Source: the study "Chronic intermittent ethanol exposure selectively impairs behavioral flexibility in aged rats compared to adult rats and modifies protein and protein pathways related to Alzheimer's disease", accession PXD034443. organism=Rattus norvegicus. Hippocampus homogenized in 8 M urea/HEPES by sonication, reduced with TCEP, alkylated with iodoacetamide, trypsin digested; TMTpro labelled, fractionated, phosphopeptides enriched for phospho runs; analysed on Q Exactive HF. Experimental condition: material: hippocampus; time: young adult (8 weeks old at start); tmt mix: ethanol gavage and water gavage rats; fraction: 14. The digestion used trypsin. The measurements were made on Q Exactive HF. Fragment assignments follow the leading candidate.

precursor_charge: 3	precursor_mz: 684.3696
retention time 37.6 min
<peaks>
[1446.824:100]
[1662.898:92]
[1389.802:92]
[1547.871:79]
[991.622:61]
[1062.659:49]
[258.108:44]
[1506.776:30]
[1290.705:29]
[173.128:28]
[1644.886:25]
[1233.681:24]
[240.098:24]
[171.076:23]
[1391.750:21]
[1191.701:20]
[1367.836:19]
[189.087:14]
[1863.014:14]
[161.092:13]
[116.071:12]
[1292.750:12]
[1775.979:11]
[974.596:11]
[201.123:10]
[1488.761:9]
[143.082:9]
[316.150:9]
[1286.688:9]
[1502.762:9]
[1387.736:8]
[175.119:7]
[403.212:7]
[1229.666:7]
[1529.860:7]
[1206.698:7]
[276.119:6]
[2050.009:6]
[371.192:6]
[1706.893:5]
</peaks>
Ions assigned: 161.092 a_2; 171.076 b_2-H2O; 173.128 internal SI-CO; 175.119 y_1; 189.087 b_2; 201.123 internal SI; 258.108 b_3-H2O; 276.119 b_3; 316.150 internal SID; 371.192 b_4-H2O; 974.596 y_6-NH3; 991.622 y_6; 1062.659 y_7; 1191.701 y_8; 1292.750 y_9; 1389.802 y_10; 1446.824 y_11; 1529.860 y_12-H2O; 1547.871 y_12; 1644.886 y_13-H2O; 1662.898 y_13; 1775.979 y_14; 1863.014 y_15
Best hit: STSIDTGPTEAPSSLK[TMTpro]R (confidence 0.99)
Mods: a TMTpro tag on K16
Chemical formula: C80[13C]7H148N22[15N]2O32
Theoretical neutral mass: 2050.0867 Da
Precursor mass error: +0.1 ppm
Cleavages seen: 11 of 16
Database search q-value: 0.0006
Protein match: Intersectin-1 (Itsn1, Q9WVE9)
Protein positions: 968-984
Species: Rattus norvegicus
Precursor neutral mass: 2050.087 Da